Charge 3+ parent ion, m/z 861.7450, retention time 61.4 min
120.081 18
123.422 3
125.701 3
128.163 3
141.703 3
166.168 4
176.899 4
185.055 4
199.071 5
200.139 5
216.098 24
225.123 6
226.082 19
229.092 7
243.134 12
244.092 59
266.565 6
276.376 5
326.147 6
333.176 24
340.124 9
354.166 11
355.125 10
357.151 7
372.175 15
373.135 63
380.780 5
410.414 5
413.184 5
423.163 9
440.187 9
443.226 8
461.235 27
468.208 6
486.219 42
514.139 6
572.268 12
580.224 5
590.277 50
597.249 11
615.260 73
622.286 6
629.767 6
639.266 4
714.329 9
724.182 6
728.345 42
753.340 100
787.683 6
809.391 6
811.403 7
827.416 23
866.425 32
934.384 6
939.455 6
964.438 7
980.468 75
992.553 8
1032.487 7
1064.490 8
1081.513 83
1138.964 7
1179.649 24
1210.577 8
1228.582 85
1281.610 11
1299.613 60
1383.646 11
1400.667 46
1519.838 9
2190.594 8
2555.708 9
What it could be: {"NEELEIVNNQTAFTNLYEQGEK": "secure, 99%"}
Formula: C111H171N29O42
Monoisotopic mass: 2582.2136 Da
Share of listed intensity explained: 82%
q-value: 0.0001
Protein match: Phosphoribosylformylglycinamidine synthase subunit PurQ (purQ, P65904)
Residues: 113-134
Organism: Staphylococcus aureus
Precursor neutral mass: 2582.213 Da
Residues whose order the peaks leave open: N1-E2, N8-Q10, G20-K22
Labelled peaks: 333.176 -> y3 +GEK, 461.235 -> y4 +Q, 590.277 -> y5 +E, 753.340 -> y6 +Y, 866.425 -> y7 +L, 980.468 -> y8 +N, 1081.513 -> y9 +T, 1228.582 -> y10 +F, 1299.613 -> y11 +A, 1400.667 -> y12 +T, 244.092 -> b2 +NE, 373.135 -> b3 +E, 486.219 -> b4 +L, 615.260 -> b5 +E, 728.345 -> b6 +I, 827.416 -> b7 +V, 443.226 -> y4-H2O, 572.268 -> y5-H2O, 1064.490 -> y9-NH3, 1210.577 -> y10-H2O, 1281.610 -> y11-H2O, 1383.646 -> y12-NH3, 226.082 -> b2-H2O, 355.125 -> b3-H2O, 468.208 -> b4-H2O, 597.249 -> b5-H2O, 216.098 -> a2, 225.123 -> internal EL-H2O, 229.092 -> internal NN, 243.134 -> internal EL, 354.166 -> internal EEL-H2O, 357.151 -> internal NNQ, 372.175 -> internal EEL, 120.081 -> imm. F

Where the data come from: The biological material was derived from Staphylococcus aureus. The sample: extract: insoluble protein fraction, trypsin digest. Proteins were subjected to digestion with trypsin. MS/MS acquired on Q Exactive.